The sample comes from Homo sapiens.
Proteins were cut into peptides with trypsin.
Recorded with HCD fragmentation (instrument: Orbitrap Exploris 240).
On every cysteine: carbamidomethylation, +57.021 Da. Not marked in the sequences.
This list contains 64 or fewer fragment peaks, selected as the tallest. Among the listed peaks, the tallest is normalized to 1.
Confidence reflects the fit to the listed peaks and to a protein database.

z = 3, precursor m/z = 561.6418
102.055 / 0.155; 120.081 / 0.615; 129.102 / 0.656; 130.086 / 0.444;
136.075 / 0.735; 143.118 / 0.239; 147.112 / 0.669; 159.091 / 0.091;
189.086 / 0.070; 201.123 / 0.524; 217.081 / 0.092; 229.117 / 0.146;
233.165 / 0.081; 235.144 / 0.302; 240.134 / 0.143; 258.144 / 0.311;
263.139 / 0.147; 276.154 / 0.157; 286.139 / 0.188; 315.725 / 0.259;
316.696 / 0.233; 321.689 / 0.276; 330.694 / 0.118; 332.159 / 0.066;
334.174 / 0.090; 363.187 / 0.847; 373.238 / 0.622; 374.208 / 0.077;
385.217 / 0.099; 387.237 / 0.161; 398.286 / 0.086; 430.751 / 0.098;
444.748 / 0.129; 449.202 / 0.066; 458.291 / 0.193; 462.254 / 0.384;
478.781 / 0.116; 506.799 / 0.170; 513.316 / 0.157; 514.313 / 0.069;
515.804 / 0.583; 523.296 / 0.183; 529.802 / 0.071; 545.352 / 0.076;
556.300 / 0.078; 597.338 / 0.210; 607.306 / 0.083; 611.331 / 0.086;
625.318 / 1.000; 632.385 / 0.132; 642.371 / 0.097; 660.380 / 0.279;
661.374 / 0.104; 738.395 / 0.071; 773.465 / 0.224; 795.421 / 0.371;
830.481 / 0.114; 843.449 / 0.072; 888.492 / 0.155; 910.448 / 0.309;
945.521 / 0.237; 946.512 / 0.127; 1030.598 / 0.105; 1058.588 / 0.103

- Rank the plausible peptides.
  DIRKFLDGIYVSEK
Probability correct: 0.99

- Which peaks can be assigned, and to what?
  102.055 -> immonium E, 120.081 -> immonium F, 129.102 -> y1-H2O, 130.086 -> y1-NH3, 136.075 -> immonium Y, 147.112 -> y1, 189.086 -> internal-SE-CO, 201.123 -> a2, 217.081 -> internal-SE, 229.117 -> b2, 235.144 -> internal-YV-CO, 258.144 -> y2-H2O, 263.139 -> internal-YV, 276.154 -> y2, 286.139 -> internal-LDG, 321.689 -> b5-H2O^2+, 330.694 -> b5^2+, 334.174 -> internal-GIY, 363.187 -> y3, 385.217 -> b3, 387.237 -> b6^2+, 398.286 -> internal-IRK, 444.748 -> b7^2+, 449.202 -> internal-DGIY, 462.254 -> y4, 513.316 -> b4, 523.296 -> y13^3+, 529.802 -> b9^2+, 545.352 -> internal-IRKF, 607.306 -> y5-H2O, 611.331 -> b10^2+, 625.318 -> y5, 632.385 -> a5, 642.371 -> b5-H2O, 660.380 -> b5, 738.395 -> y6, 773.465 -> b6, 795.421 -> y7, 888.492 -> b7, 910.448 -> y8, 945.521 -> b8, 1030.598 -> a9, 1058.588 -> b9